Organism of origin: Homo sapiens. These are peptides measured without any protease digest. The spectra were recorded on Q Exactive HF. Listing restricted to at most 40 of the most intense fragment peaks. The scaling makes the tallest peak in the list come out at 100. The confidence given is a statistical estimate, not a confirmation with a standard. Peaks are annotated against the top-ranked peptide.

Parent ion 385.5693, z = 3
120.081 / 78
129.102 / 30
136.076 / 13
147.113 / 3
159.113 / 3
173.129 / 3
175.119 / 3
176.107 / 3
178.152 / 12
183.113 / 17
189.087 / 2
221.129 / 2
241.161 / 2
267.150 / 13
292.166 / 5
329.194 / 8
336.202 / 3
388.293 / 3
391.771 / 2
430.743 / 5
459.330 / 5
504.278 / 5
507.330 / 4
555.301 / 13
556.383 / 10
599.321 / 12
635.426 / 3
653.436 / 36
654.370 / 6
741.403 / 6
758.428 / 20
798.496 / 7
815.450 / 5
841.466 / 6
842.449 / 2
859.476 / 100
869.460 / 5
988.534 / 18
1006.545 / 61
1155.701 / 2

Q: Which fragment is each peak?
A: 129.102 is y1-H2O | 136.076 is immonium Y | 147.113 is y1 | 183.113 is a2 | 388.293 is y3 | 459.330 is y4 | 556.383 is y5 | 599.321 is b5 | 653.436 is y6

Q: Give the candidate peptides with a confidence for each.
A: [Gln->pyro-Glu]-QVYKPPALKK
Reliability: 0.99
Also possible: none

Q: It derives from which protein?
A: Zinc finger C2HC domain-containing protein 1A (ZC2HC1A, Q96GY0), residues 167 to 176.

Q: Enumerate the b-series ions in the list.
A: b5.

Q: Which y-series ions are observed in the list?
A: y1, y3, y4, y5 and y6.